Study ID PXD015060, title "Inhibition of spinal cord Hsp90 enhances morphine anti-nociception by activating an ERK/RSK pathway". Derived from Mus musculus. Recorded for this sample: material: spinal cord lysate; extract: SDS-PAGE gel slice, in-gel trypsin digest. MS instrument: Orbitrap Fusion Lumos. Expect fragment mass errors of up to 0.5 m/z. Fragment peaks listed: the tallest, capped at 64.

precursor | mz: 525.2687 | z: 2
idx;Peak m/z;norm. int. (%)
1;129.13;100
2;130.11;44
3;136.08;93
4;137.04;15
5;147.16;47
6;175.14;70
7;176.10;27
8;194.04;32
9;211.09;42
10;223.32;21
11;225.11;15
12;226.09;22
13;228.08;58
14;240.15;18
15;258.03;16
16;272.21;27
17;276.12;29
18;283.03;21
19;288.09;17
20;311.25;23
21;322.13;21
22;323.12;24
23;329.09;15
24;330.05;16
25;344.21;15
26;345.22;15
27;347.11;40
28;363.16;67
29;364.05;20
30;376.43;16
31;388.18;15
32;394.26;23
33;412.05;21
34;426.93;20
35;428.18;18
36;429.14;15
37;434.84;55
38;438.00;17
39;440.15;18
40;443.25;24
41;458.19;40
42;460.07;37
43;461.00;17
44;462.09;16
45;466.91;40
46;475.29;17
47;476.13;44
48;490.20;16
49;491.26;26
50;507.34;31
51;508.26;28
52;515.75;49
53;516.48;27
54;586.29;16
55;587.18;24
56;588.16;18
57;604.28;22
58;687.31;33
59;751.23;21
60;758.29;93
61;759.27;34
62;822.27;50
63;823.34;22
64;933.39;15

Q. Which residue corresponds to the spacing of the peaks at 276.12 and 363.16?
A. The interval measures 87.04 and matches serine (S), residue mass 87.03.

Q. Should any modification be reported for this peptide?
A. Yes, this peptide has oxidation on M4.

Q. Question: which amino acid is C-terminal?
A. K = lysine.

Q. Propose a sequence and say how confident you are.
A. VQAM(+15.99)QISEK [confident]

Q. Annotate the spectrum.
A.
mz,ion
129.13,y1-H2O
147.16,y1
211.09,b2-NH3
228.08,b2
276.12,y2
363.16,y3
364.05,y3 isotope
476.13,y4
516.48,precursor-H2O++
586.29,y5-H2O
604.28,y5
687.31,b6
751.23,y6
822.27,y7
823.34,y7 isotope
933.39,y8-NH3

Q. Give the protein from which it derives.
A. Protein CDV3 (Cdv3, Q4VAA2), residues 125 to 133.

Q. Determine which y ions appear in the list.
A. y1, y2, y3, y4, y5, y6 and y7.

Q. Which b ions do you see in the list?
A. b2 and b6.

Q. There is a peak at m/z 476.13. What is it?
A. The identity of the m/z 476.13 peak is y4: the last 4 residues (ISEK), charge 1+.